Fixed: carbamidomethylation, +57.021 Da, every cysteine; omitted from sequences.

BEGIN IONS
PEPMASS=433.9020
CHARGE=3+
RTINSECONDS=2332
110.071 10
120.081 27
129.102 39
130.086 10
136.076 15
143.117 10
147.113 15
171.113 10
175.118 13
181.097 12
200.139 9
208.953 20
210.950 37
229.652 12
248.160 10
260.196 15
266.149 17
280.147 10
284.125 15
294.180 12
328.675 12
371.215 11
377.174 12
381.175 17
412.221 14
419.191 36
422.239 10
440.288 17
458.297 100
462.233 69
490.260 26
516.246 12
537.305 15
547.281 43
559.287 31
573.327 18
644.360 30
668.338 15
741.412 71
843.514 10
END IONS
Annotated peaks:
  147.11 y1 +K
  260.20 y2 +I
  458.30 y4 +PT
  229.65 y4 2+
  573.33 y5 +D
  644.36 y6 +A
  741.41 y7 +P
  200.14 b2 +AK
  462.23 b4 +DF
  559.29 b5 +P
  280.15 b5 2+
  328.68 b6 2+ +P
  129.10 y1-H2O
  130.09 y1-NH3
  440.29 y4-H2O
  266.15 internal-PPA
  284.13 internal-PAD
  381.18 internal-PPAD
  120.08 imm. F
Best hit: AKDFPPADPTIK - 99%
Mods: none; Chemical formula: C60H94N14O18; Theoretical neutral mass: 1298.6871 Da; Error: -2.2 ppm; Protein match: Glutathione S-transferase theta-1 (GSTT1, P30711); Protein positions: 217-228; Organism: Homo sapiens; Order not fixed by the main ion series: A1-K2, D3-F4, P9-T10

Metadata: The sample was taken from Homo sapiens. Proteolysis: trypsin. Tandem mass spectra were obtained by HCD.